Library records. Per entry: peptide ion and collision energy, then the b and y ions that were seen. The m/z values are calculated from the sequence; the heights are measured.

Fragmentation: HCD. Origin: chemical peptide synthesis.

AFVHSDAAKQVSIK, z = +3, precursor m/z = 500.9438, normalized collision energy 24
147.113 16 y1
219.113 27 b2
260.197 6 y2
422.766 18 y8^2
523.796 22 y10^2
574.356 8 y5
592.325 85 y11^2
641.859 100 y12^2
657.299 6 b6
715.394 8 y13^2
799.373 7 b8

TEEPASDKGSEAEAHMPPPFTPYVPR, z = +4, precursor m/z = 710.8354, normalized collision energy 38
175.119 21 y1
231.098 52 b2
272.172 23 y2
316.182 19 y5^2
360.140 13 b3
366.706 2 y6^2
371.240 18 y3
440.240 3 y7^2
488.766 3 y8^2
513.890 7 b15^3
534.303 38 y4
537.293 17 y9^2
557.570 3 b16^3
585.819 3 y10^2
631.356 100 y5
732.404 16 y6
770.332 13 b15^2
835.852 11 b16^2
879.472 6 y7
884.378 3 b17^2
976.525 16 y8
1073.578 12 y9
1170.631 22 y10
1402.597 4 b14

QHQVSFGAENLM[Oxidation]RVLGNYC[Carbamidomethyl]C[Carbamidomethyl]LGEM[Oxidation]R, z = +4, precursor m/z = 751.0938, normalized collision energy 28
175.119 20 y1
266.125 16 b2
322.154 12 y2
391.170 7 y6^2
394.183 10 b3
451.197 9 y3
471.186 24 y7^2
493.252 9 b4
505.577 10 b13^3
508.218 100 y4
549.752 9 b10^2
552.717 13 y8^2
621.302 49 y5
687.671 17 b18^3
727.352 12 b6
781.333 70 y6
784.374 17 b7
807.396 23 b14^2
855.411 33 b8
863.938 32 b15^2
892.449 14 b16^2
895.894 12 y14^2
949.471 35 b17^2
1009.457 19 y16^2
1031.002 17 b18^2

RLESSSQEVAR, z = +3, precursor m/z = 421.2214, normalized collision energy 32
173.116 1 y3^2
175.119 37 y1
200.121 1 b3^2
243.637 1 b4^2
246.156 39 y2
270.192 20 b2
301.666 1 y5^2
345.224 65 y3
399.235 41 b3
459.220 1 b8^2
474.267 100 y4
486.267 34 b4
573.299 44 b5
602.326 34 y5
660.331 24 b6
689.358 11 y6
776.390 1 y7
788.390 13 b7
863.422 1 y8
917.432 4 b8

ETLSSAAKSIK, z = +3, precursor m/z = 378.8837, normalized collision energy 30
147.113 32 y1
231.098 1 b2
238.166 1 y4^2
260.197 5 y2
273.684 4 y5^2
309.203 25 y6^2
347.229 22 y3
352.719 51 y7^2
396.235 100 y8^2
452.777 18 y9^2
475.324 16 y4
546.361 41 y5
617.398 55 y6
704.430 36 y7
788.415 2 b8
791.462 38 y8

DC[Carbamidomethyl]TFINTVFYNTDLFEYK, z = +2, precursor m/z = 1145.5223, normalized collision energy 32
147.113 9 y1
276.065 38 b2
310.176 27 y2
377.113 49 b3
439.219 10 y3
524.181 32 b4
586.287 43 y4
637.265 14 b5
699.371 33 y5
814.398 20 y6
852.356 7 b7
915.446 14 y7
1029.489 27 y8
1192.552 43 y9
1339.620 100 y10
1438.689 30 y11
1539.737 22 y12
1653.780 40 y13
1766.864 20 y14

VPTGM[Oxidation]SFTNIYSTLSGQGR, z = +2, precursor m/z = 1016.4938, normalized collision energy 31
175.119 8 y1
197.128 22 b2
232.140 20 y2
298.176 12 b3
355.198 12 b4
360.199 5 y3
417.220 25 y4
502.233 19 b5
504.252 49 y5
589.265 7 b6
617.337 25 y6
718.384 22 y7
736.333 6 b7
805.416 65 y8
837.381 4 b8
867.909 1 y16^2
951.424 11 b9
966.960 35 y18^2
968.480 100 y9
1064.508 13 b10
1081.564 25 y10
1195.607 33 y11
1227.571 3 b11
1296.654 40 y12
1443.723 15 y13
1530.755 17 y14
1615.767 1 b15
1835.859 1 y17

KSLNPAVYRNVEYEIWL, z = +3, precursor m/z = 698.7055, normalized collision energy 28
132.102 11 y1
318.181 34 y2
431.265 1 y3
443.261 2 b4
611.351 1 b6
621.851 3 b11^2
686.373 11 b12^2
710.420 1 b7
767.904 11 b13^2
832.426 77 b14^2
888.968 100 b15^2
982.007 9 b16^2

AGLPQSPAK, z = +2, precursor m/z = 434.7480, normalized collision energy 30
129.066 5 b2
147.113 7 y1
218.150 1 y2
242.150 8 b3
314.177 80 y6^2
315.203 14 y3
370.719 6 y7^2
399.229 1 y8^2
402.235 17 y4
530.293 7 y5
554.293 1 b6
627.346 100 y6
651.346 4 b7
740.430 3 y7
797.452 5 y8

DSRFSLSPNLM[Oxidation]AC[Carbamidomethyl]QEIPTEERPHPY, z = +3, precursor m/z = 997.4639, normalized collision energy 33
182.081 6 y1
203.066 4 b2
279.134 100 y2
359.167 23 b3
397.196 3 b7^2
416.193 7 y3
445.722 9 b8^2
502.743 13 b9^2
506.236 6 b4
513.246 18 y4
559.285 23 b10^2
593.268 15 b5
632.803 7 b11^2
668.322 4 b12^2
669.347 22 y5
706.352 35 b6
748.362 4 y12^2
793.384 89 b7
798.389 39 y6
890.437 8 b8
927.432 10 y7
1004.480 73 b9

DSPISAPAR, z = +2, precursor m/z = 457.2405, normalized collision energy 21
175.119 1 y1
203.066 3 b2
246.156 1 y2
300.119 2 b3
307.685 1 y6^2
343.209 5 y3
356.211 100 y7^2
399.727 2 y8^2
413.203 3 b4
414.246 7 y4
500.235 1 b5
501.278 32 y5
571.272 1 b6
614.362 6 y6
711.415 9 y7

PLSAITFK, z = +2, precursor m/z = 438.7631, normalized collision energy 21
147.113 6 y1
211.144 35 b2
294.181 4 y2
298.176 4 b3
369.213 2 b4
395.229 7 y3
482.297 2 b5
508.313 2 y4
579.350 6 y5
583.345 2 b6
666.382 100 y6
779.466 31 y7